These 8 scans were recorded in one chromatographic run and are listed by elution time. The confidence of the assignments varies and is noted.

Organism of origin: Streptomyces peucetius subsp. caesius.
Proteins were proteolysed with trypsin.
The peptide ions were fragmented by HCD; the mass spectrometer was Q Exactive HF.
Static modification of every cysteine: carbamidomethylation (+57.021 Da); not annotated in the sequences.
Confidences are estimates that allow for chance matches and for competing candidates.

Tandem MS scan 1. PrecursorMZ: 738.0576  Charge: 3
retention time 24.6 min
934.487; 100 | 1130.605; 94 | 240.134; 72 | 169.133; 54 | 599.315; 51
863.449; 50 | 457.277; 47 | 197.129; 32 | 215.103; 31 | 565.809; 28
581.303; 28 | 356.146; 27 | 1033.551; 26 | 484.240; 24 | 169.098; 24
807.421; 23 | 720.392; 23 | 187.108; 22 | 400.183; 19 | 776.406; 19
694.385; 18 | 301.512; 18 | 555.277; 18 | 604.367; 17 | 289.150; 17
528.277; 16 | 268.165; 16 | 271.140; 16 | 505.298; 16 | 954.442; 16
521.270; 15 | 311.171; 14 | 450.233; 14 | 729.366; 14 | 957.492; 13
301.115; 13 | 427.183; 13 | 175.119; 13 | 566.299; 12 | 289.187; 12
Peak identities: 505.298 (y5), 604.367 (y6 +V), 776.406 (y8 +GD), 863.449 (y9 +S), 934.487 (y10 +A), 1033.551 (y11 +V), 1130.605 (y12 +P), 565.809 (y12^2), 694.385 (y14^2 +EK), 807.421 (y16^2 +PE), 215.103 (b2 +VN(+0.98)), 400.183 (b4 +GQ), 528.277 (b5 +K), 599.315 (b6 +A), 954.442 (b9 +PEE), 581.303 (b6-H2O), 187.108 (a2), 169.098 (int(AP)), 169.133 (int(PV-CO)), 197.129 (int(PV)), 268.165 (int(PVA)), 301.115 (int(N(+0.98)GQ)), 356.146 (int(PEE)), 427.183 (int(APEE)), 484.240 (int(PEEK))
Candidates: {"VN(+0.98)GQKAPEEKPVASGDVASTVK": "98%"}
Mods: deamidation on N2

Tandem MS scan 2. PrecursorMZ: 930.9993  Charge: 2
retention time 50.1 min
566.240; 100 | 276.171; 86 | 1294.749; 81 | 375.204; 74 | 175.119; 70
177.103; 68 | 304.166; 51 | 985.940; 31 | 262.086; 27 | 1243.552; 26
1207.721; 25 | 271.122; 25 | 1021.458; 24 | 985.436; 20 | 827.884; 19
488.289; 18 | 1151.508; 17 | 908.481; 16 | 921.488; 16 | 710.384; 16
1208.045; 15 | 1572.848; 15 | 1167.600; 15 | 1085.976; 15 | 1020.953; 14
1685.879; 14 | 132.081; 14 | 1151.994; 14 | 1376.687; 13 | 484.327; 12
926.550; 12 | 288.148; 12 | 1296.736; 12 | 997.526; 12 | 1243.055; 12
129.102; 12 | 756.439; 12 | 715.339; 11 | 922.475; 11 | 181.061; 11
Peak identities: 175.119 (y1 +R), 484.327 (y4 +PLV), 756.439 (y7 +GNT), 926.550 (y9 +AV), 1207.721 (y12 +PLA), 1294.749 (y13 +S), 1572.848 (y15 +YD), 288.148 (b2 +MR), 566.240 (b4 +YD), 1376.687 (b13), 1685.879 (b16 +PLV), 271.122 (b2-NH3), 921.488 (precursor-H2O^2)
Candidates: {"MRYDSPLAAVGNTPLVR with an M+1 precursor": "90%"}
Mods: none

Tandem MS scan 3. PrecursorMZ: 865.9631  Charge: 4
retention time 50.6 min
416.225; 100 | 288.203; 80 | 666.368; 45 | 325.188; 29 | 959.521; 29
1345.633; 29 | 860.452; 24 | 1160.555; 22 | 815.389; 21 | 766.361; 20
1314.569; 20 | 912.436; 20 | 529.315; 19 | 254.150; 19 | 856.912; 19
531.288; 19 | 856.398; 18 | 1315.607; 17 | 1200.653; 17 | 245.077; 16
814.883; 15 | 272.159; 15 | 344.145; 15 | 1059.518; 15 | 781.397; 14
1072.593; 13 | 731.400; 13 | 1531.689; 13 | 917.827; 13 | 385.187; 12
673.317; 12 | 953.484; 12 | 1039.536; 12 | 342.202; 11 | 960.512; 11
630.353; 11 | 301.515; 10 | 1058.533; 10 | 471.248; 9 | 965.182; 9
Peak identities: 288.203 (y2 +IR), 531.288 (y5 +GAD), 630.353 (y6 +V), 731.400 (y7 +T), 860.452 (y8 +E), 959.521 (y9 +V), 1072.593 (y10 +L), 1200.653 (y11 +Q), 953.484 (y17^2), 1039.536 (y27^3), 272.159 (b3 +GLT), 471.248 (y9-H2O^2), 254.150 (b3-H2O), 325.188 (b4-H2O), 781.397 (b8-NH3), 342.202 (int(VEL))
Candidates: {"GLTAEQVVELQEKKPENDHLQLVETVGADIR with an M+2 precursor": "90%"}
Mods: none

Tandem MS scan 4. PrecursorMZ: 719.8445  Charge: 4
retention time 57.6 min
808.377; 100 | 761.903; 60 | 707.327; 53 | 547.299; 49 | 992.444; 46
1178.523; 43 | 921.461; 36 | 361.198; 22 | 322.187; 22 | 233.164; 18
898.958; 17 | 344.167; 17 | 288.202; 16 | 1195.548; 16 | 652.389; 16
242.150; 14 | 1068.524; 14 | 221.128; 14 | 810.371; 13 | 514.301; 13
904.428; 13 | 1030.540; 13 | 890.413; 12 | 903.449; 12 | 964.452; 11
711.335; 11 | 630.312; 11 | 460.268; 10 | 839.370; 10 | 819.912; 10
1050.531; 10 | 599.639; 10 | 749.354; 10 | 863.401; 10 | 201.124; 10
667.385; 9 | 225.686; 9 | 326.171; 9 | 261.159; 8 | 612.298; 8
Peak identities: 361.198 (y2 +WR), 460.268 (y3 +V), 547.299 (y4 +S), 707.327 (y5 +C), 808.377 (y6 +T), 921.461 (y7 +L), 1068.524 (y8 +F), 749.354 (b6), 863.401 (b7 +N), 992.444 (b8 +E), 1178.523 (b9 +W), 903.449 (y7-H2O), 221.128 (a2), 964.452 (a8), 201.124 (int(SL)), 233.164 (int(LF-CO)), 261.159 (int(LF))
Candidates: {"TFDRQTNEWKDGESLFLTCSVWR with an M+1 precursor": "99%"}
Mods: only the fixed ones

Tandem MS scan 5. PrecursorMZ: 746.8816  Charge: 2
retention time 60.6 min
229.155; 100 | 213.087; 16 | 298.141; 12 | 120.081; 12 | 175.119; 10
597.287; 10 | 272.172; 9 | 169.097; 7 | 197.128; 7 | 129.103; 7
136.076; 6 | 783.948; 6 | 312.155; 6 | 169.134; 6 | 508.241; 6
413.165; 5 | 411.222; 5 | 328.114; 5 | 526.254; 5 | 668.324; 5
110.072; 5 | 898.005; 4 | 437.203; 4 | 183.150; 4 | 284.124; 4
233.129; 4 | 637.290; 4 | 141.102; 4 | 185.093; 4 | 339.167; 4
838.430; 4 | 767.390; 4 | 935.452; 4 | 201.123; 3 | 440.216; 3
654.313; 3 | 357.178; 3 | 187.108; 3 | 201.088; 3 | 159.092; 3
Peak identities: 229.155 (y2 +PL), 357.178 (b3 +QID), 654.313 (b6 +PAE), 767.390 (b7 +L), 838.430 (b8 +A), 339.167 (b3-H2O), 437.203 (b4-NH3), 508.241 (b5-NH3), 637.290 (b6-NH3), 935.452 (b9-H2O), 141.102 (int(PA-CO)), 169.097 (int(PA)), 169.134 (int(VP-CO)), 185.093 (int(DP-CO)), 197.128 (int(VP)), 201.088 (int(AE)), 213.087 (int(DP)), 284.124 (int(DPA)), 298.141 (int(PAE)), 312.155 (int(PDV)), 328.114 (int(DPD)), 411.222 (int(PAEL)), 413.165 (int(DPAE)), 597.287 (int(PAELAD))
Candidates: {"QIDPAELADPDVPL": "85%"}
Mods: none | Specificity: one end was not made by the enzyme

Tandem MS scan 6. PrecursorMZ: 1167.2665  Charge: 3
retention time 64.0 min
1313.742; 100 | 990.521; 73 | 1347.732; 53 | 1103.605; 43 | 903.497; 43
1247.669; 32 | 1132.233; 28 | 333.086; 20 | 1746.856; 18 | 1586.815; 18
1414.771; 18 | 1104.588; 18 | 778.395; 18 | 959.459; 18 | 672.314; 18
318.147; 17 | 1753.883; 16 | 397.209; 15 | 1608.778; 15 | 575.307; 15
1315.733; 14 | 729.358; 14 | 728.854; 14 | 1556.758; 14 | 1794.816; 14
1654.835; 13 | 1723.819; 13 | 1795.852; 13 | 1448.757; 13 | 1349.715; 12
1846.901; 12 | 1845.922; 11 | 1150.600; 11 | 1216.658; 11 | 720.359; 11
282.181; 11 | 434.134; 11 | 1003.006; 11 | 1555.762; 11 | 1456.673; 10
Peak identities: 575.307 (y5), 903.497 (y9), 990.521 (y10 +S), 1103.605 (y11 +L), 1216.658 (y12 +L), 1313.742 (y13 +P), 1414.771 (y14 +T), 1586.815 (y16 +GD), 1746.856 (y17 +C), 1845.922 (y18 +V), 318.147 (b3 +M(+15.99)GL), 959.459 (b9), 1456.673 (b14), 728.854 (b14^2), 1555.762 (b15 +V), 778.395 (b15^2), 1654.835 (b16 +V), 1753.883 (b17 +V), 720.359 (b14-NH3^2), 333.086 (int(CGD)), 434.134 (int(CGDT)), 729.358 (b14^2 13C), 1556.758 (b15 13C)
Candidates: {"M(+15.99)GLEELGGRPE(+14.02)GTVVVVCGDTPLLSGGTLSELAR": "25%"}

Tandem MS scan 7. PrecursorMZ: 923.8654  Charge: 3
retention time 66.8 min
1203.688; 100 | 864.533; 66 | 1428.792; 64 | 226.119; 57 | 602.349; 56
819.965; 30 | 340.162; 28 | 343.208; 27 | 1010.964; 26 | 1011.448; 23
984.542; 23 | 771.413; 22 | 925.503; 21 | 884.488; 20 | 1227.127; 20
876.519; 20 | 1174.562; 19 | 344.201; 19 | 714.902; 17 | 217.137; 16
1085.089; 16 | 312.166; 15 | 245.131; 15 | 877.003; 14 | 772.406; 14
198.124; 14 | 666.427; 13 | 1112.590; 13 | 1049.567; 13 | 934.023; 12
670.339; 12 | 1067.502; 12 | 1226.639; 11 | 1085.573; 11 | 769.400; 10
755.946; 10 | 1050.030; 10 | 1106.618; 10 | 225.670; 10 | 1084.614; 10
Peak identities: 343.208 (y3 +PAR), 666.427 (y6 +PLL), 864.533 (y8 +PT), 1106.618 (y12), 1203.688 (y13 +P), 602.349 (y13^2), 1428.792 (y15 +PQ), 714.902 (y15^2), 769.400 (b8-H2O), 226.119 (int(GAP)), 340.162 (int(QPGG))
Candidates: {"M(+15.99)IVVAGEALIDLVPQPGGGAPTPLLPAR with an M+1 precursor": "50%", "MIVVAGEALIDLVP(+15.99)QPGGGAPTPLLPAR with an M+1 precursor": "10%"}
Positional isomers that this scan does not fully resolve.

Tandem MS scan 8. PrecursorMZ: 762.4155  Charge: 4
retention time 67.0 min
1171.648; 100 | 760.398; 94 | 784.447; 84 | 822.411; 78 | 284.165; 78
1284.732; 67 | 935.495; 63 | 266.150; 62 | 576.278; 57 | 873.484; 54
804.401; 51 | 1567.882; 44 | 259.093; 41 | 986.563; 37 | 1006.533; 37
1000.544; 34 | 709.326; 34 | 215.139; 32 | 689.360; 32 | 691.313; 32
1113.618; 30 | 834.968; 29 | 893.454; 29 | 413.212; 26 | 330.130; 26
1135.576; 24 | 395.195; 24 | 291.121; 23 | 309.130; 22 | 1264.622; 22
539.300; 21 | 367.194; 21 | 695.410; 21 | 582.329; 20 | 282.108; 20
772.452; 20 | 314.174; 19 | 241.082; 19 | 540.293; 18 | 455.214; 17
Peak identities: 413.212 (y3 +EHK), 576.278 (y4 +Y), 689.360 (y5 +L), 760.398 (y6 +A), 873.484 (y7 +I), 986.563 (y8 +L), 1171.648 (y10 +GQ), 1284.732 (y11 +L), 1567.882 (y14 +PSV), 784.447 (y14^2), 834.968 (y15^2 +T), 309.130 (b3 +GNH), 709.326 (b7), 822.411 (b8 +I), 935.495 (b9 +L), 1006.533 (b10 +A), 1135.576 (b11 +E), 1264.622 (b12 +E), 291.121 (b3-H2O), 691.313 (b7-H2O), 804.401 (b8-H2O), 215.139 (int(TI)), 241.082 (int(EE-H2O)), 259.093 (int(EE)), 314.174 (int(LAE)), 330.130 (int(AEE)), 582.329 (int(PSVLGQ))
Candidates: {"GNHPTTTILAEELTPSVLGQLIALYEHK with an M+1 precursor": "99%"}
Mods: none